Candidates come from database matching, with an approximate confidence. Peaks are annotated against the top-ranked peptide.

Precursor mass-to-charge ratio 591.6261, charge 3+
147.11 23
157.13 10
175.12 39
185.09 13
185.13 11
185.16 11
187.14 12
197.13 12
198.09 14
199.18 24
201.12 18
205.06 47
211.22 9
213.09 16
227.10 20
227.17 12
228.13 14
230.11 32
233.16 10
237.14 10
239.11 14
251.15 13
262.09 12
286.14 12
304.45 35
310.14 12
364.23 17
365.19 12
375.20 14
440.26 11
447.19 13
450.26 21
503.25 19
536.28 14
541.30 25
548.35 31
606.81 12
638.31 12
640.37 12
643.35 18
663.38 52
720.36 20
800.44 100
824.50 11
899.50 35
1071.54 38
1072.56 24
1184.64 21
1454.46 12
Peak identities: 175.12 is y1 +R; 548.35 is y4 +FLL; 663.38 is y5 +D; 800.44 is y6 +H; 899.50 is y7 +V; 450.26 is y7^2; 1071.54 is y9 +GD; 536.28 is y9^2; 1184.64 is y10 +L; 643.35 is y11^2 +T; 205.06 is b2 +M(ox)G; 262.09 is b3 +G; 198.09 is b3-CH4SO; 638.31 is b7-CH4SO; 199.18 is int. LL-CO; 227.10 is int. PE; 227.17 is int. LL; 237.14 is int. VH
Interpretation: M(ox)GGPETLGDVHDFLLR
Estimated probability: 99%
Next best: none close
Mods: oxidation on M1
Molecular formula: C77H121N21O25S
Calculated mass: 1771.8563 Da
Matched intensity: 52%
Backbone bonds with an ion: 10 of 15
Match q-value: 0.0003
Protein: Ferrochelatase, mitochondrial (FECH, P22830)
Residues: 76-91
Protein's organism: Homo sapiens
Measured neutral mass: 1771.856 Da
Peptide ends: one end was not made by the enzyme

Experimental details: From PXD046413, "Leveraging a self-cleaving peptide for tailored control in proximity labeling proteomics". Organism(s): Homo sapiens. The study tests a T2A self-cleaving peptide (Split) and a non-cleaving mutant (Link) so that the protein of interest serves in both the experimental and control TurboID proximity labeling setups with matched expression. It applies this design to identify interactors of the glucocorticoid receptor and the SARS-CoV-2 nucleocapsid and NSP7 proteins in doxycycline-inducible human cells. Sample conditions: material: cells; extract: streptavidin pull-down of biotinylated proteins. Proteins were proteolysed with trypsin. Measured on Q Exactive HF. Multiply charged fragments may be listed at their singly charged m/z, since the data were charge-deconvoluted.